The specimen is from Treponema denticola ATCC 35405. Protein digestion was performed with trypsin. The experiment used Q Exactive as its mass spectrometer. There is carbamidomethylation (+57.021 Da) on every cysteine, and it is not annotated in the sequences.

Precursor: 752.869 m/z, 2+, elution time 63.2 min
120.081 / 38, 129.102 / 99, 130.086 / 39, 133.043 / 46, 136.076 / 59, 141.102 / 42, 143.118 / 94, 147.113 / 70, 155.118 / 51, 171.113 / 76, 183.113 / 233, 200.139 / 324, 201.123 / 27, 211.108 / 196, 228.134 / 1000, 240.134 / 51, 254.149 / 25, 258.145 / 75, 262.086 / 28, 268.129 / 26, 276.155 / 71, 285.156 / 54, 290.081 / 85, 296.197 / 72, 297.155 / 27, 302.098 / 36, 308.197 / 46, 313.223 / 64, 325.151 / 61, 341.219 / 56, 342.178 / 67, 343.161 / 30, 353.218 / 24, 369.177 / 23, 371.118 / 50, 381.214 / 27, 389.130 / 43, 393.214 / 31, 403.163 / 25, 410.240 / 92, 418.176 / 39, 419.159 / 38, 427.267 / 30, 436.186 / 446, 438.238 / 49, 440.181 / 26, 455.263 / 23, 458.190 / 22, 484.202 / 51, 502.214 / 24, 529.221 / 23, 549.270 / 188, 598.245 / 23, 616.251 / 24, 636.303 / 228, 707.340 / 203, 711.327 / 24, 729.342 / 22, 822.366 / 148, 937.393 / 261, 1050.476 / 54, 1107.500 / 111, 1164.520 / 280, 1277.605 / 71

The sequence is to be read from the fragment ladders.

The precursor appears at m/z 752.869 with charge 2+; its neutral mass is 1503.723 Da.

y ladder from the C-terminus, baseline water + proton = 19.018:
y1 147.113: +128.095 = K
y2 276.155: +129.042 = E
y3 436.186: +160.031 = C(+57.02)
y4 549.270: +113.084 = L/I
y5 636.303: +87.033 = S
y6 707.340: +71.037 = A
y7 822.366: +115.026 = D
y8 937.393: +115.027 = D
y9 1050.476: +113.083 = L/I
y10 1107.500: +57.024 = G
y11 1164.520: +57.020 = G
y12 1277.605: +113.085 = L/I
From the final y ion to the whole peptide (MH+): 227.13 = a gap, perhaps A + R, or L/I + N, or Q + V

From the N-terminus, the b series, with one proton (1.007) as its origin:
b2 228.134: +227.127 = a gap, perhaps A + R, or L/I + N, or Q + V
b3 341.219: +113.085 = L/I
b 455.263: +114.044 = tentatively N, or G + G

These singly charged ions give only part of the sequence: (227.127 Da)LGGLDDASLCEK. Read L as L or I.

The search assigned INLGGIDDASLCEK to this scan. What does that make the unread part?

Gap 227.127 -> IN (227.127)
The peptide's calculated mass is 1503.724 Da.

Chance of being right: 99%
Fragment annotation:
ion	m/z
y1-H2O	129.102
y1-NH3	130.086
C(cam) immonium	133.043
internal LG-CO	143.118
y1	147.113
internal LG	171.113
internal SL-H2O	183.113
a2	200.139
internal SL	201.123
b2-NH3	211.108
b2	228.134
y2-H2O	258.145
internal CE-CO	262.086
y2	276.155
internal NLG	285.156
internal CE	290.081
internal DDA	302.098
a3	313.223
b3	341.219
internal NLGG	342.178
internal GGID	343.161
b4-NH3	381.214
internal DDAS	389.130
internal LCE	403.163
y3-H2O	418.176
y3-NH3	419.159
a5	427.267
y3	436.186
b5-NH3	438.238
b5	455.263
y4	549.270
y5	636.303
y6	707.340
y7	822.366
y8	937.393
y9	1050.476
y10	1107.500
y11	1164.520
y12	1277.605